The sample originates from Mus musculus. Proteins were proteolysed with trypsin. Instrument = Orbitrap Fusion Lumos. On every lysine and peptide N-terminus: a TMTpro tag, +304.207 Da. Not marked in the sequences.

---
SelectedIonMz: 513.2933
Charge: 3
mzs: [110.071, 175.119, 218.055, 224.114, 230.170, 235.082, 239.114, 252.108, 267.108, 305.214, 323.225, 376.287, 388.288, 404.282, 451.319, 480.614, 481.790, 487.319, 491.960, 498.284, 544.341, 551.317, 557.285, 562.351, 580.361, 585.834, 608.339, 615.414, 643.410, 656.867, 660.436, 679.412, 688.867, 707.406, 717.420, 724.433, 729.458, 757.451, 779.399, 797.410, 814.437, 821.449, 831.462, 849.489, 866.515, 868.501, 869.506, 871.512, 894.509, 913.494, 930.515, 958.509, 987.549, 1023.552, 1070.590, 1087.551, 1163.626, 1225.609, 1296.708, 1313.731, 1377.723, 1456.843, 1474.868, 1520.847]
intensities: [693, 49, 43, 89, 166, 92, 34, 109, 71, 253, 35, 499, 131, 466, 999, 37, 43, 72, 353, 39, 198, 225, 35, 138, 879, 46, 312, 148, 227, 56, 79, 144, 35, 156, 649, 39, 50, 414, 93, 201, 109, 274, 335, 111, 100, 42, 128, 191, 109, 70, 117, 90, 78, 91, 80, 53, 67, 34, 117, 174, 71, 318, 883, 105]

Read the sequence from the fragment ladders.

The precursor has m/z 513.2933 and charge 3+, which gives a neutral mass of 1536.858 Da.

y series from the C-terminal end, starting value H2O + H+ (19.018):
y1 451.319: +432.301 = K(+304.21)
y2 580.361: +129.042 = E
y3 717.420: +137.059 = H
y4 831.462: +114.042 = N
y(n) 987.549: +156.087 = a gap that could be R, or G + V
From: last y ion; to: whole peptide (MH+); difference: 550.32 = a gap that could be M(+15.99) + V, after taking off the terminal +304.21

The b ladder begins at 1.007 (a proton) and is read from the N-terminus:
b1 404.282: +403.275 = V with the terminal +304.21
b2 551.317: +147.035 = M(+15.99)
b3 608.339: +57.022 = G
b4 707.406: +99.067 = V
b5 821.449: +114.043 = N
b6 958.509: +137.060 = H
b7 1087.551: +129.042 = E
The last b ion falls 432.30 short of MH+ minus water, which corresponds to K(+304.21)

Match: VM(ox)GVNHEK, calculated mass 1536.858 Da.

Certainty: confident, 99%
Assignments: y1 = 451.319 | y2 = 580.361 | y3 = 717.420 | y4 = 831.462 | y6 = 987.549 | b1 = 404.282 | b2 = 551.317 | b3 = 608.339 | b4 = 707.406 | b5 = 821.449 | b6 = 958.509 | b7 = 1087.551 | y2-H2O = 562.351 | y4-NH3 = 814.437 | y7-CH4SO = 1070.590 | b2-CH4SO = 487.319 | b3-CH4SO = 544.341 | b4-CH4SO = 643.410 | b5-CH4SO = 757.451 | b6-CH4SO = 894.509 | b7-CH4SO = 1023.552 | a1 = 376.287 | a4 = 679.412 | a6 = 930.515 | precursor-CH4SO+++ = 491.960 | NH-CO internal = 224.114 | HE-CO internal = 239.114 | NH internal = 252.108 | HE internal = 267.108 | immonium H = 110.071 | cleaved tag = 305.214